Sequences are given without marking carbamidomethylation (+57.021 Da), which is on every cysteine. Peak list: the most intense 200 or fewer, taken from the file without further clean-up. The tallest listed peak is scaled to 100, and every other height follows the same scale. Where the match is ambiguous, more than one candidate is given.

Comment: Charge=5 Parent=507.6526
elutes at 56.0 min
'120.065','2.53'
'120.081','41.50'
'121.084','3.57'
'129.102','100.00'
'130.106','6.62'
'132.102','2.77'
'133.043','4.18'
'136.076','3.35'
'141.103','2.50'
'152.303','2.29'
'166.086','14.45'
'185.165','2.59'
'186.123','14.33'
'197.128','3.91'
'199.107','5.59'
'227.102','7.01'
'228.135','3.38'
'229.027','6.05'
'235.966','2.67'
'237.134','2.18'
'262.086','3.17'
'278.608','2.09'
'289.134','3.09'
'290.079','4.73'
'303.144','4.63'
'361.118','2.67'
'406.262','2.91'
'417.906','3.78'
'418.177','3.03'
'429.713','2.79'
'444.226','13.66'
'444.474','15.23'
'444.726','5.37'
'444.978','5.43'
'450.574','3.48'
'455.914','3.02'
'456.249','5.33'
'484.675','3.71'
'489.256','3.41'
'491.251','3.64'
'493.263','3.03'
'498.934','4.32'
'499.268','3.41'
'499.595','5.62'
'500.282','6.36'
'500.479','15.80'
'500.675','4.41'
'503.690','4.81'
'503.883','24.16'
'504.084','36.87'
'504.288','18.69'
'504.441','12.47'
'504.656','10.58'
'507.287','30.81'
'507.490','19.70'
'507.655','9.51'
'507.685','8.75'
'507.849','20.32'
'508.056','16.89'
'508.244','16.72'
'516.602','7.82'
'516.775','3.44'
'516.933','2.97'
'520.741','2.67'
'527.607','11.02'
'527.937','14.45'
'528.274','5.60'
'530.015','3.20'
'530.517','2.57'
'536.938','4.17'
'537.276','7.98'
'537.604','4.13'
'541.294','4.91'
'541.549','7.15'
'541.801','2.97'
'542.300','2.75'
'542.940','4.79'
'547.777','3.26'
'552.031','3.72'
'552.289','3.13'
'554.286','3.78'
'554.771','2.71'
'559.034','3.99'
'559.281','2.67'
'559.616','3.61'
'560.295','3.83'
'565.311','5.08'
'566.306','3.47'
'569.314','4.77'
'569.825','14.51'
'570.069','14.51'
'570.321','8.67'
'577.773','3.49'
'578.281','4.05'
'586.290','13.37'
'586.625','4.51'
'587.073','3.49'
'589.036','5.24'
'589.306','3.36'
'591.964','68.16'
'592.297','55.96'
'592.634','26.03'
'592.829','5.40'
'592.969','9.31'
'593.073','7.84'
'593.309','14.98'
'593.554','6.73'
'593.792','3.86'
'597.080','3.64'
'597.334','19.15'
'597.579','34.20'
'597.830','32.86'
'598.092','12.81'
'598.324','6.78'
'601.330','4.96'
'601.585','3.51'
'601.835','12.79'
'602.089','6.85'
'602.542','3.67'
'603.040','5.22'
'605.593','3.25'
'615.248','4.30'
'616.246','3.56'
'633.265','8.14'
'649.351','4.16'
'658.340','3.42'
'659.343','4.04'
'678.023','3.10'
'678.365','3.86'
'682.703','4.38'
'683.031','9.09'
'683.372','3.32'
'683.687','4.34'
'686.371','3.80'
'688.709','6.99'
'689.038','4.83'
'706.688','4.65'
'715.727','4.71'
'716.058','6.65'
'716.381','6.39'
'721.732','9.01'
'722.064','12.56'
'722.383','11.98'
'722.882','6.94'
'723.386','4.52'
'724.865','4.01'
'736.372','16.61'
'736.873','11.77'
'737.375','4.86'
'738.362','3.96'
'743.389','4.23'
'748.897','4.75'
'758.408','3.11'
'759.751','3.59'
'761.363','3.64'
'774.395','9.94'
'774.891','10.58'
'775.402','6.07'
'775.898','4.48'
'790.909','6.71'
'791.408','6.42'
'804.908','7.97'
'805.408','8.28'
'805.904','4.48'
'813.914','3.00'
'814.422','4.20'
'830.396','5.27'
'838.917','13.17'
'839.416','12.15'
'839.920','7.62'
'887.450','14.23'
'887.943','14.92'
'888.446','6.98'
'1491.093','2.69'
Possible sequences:
#1 KCEASGKPEVQFRWTRDGVHF (fairly high, 90%)
PTMs: only the fixed ones
Chemical formula: C112H168N34O32S
From protein: Neural cell adhesion molecule L1 (L1CAM, P32004)
Location: 56-76
Observed mass: 2533.227 Da
Stretches of unproven order: K1-C2, A4-G6, Q11-V19
Ion assignments: y14+++ 591.964; y14+++ isotope 592.297; immonium F 120.081; y14+++ 2nd isotope 592.634; y14++ isotope 887.943; y1 166.086; y14++ 887.450; y13++ 838.917; y13++ isotope 839.416; y12++ isotope 774.891; y12++ 774.395; p^5 507.655; y14+++ 3rd isotope 592.969; b6 633.265; y12+++ 516.602; y13++ 2nd isotope 839.920; y14++ 2nd isotope 888.446; y13-NH3++ 830.396; y2 303.144; b6-H2O 615.248; immonium C(cam) 133.043; y11++ 724.865; b7 761.363; y13+++ 559.616; immonium F isotope 121.084; b6-H2O isotope 616.246; b2 289.134; b3 418.177; y12+++ isotope 516.933; b8++ 429.713; CEA internal 361.118

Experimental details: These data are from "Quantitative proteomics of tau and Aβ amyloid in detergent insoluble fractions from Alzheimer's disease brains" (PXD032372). Organism: Homo sapiens. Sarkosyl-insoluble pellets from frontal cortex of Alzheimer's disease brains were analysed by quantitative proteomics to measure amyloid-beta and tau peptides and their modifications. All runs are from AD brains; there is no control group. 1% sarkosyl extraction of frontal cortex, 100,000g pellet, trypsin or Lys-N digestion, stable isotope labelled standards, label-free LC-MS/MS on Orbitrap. Proteins were proteolysed with Lys-N. The instrument was Orbitrap Eclipse, and the fragmentation method was HCD.